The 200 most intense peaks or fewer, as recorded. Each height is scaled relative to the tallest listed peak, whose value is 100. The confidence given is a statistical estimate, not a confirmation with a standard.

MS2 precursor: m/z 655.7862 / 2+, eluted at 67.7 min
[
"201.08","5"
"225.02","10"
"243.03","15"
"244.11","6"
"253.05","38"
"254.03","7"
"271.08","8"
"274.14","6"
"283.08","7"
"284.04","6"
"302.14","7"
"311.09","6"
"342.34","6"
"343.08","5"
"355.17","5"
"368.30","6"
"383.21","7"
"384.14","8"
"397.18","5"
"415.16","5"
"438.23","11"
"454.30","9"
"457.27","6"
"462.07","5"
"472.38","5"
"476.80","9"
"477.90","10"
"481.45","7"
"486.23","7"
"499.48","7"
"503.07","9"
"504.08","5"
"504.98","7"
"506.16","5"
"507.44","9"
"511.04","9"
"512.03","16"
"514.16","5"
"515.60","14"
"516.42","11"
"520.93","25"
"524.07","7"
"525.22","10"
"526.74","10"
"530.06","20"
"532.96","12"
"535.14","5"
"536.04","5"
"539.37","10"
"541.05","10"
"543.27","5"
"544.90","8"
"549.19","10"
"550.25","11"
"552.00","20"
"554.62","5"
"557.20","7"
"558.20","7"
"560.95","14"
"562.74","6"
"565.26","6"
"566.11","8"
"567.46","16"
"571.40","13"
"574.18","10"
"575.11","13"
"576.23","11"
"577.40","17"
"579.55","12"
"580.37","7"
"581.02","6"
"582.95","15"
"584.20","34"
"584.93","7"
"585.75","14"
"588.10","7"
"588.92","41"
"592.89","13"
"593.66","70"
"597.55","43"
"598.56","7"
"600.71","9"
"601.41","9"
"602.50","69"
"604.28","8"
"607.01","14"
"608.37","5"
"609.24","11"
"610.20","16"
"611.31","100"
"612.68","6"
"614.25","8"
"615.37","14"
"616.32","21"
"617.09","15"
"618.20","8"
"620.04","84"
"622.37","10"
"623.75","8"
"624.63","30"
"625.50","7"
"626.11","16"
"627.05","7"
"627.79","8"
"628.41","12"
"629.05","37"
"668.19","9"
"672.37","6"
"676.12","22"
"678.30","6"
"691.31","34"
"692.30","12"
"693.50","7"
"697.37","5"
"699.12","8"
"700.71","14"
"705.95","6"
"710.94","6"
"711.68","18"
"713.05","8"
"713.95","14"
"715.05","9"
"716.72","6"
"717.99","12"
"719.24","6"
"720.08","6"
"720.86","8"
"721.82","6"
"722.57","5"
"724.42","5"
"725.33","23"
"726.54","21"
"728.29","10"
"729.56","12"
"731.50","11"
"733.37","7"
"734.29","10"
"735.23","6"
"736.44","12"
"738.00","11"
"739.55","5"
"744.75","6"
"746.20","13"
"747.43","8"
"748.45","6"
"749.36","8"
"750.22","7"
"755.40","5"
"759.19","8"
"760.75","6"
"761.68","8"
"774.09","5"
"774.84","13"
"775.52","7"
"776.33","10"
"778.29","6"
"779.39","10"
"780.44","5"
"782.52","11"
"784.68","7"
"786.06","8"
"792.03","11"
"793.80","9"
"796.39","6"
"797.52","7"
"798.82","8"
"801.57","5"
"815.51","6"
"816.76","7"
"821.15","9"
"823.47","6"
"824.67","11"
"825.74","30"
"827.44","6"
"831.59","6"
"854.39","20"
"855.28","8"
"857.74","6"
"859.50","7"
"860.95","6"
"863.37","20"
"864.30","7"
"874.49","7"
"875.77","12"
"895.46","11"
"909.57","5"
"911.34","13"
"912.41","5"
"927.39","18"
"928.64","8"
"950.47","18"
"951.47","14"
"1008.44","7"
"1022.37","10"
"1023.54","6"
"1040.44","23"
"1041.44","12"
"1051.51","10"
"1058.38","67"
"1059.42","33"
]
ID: DGSTSSRYGFYA - high, 99%
Modifications: none
Elemental formula: C57H79N15O21
Mass error: +0.3 ppm
Explained intensity: 18%
Bonds covered: 9 of 11
Protein: Mitochondrial import inner membrane translocase subunit tim44 (tim44, O60084)
Residues: 158-169
Protein's organism: Schizosaccharomyces pombe
Stretches of unproven order: D1-S3
Fragment annotation: 253.05 (y2); 343.08 (b4-H2O); 457.27 (y4); 535.14 (b6); 611.31 (b11^2); 691.31 (b7); 692.30 (b7 M+1); 776.33 (y6); 854.39 (b8); 855.28 (b8 M+1); 863.37 (y7); 864.30 (y7 M+1); 911.34 (b9); 912.41 (b9 M+1); 950.47 (y8); 951.47 (y8 M+1); 1040.44 (b10-H2O); 1051.51 (y9); 1058.38 (b10); 1059.42 (b10 M+1)

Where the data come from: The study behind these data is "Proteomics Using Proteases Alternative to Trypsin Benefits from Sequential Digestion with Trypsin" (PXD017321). organism=Schizosaccharomyces pombe OY26. Sample conditions: strain: oy26; material: whole cell lysate; extract: in-gel digest with AspN. Enzymatic digestion was performed using Asp-N. The peptide ions were fragmented by CID; the mass spectrometer was LTQ Orbitrap Elite. MS2 resolution: low (0.5 m/z tolerance).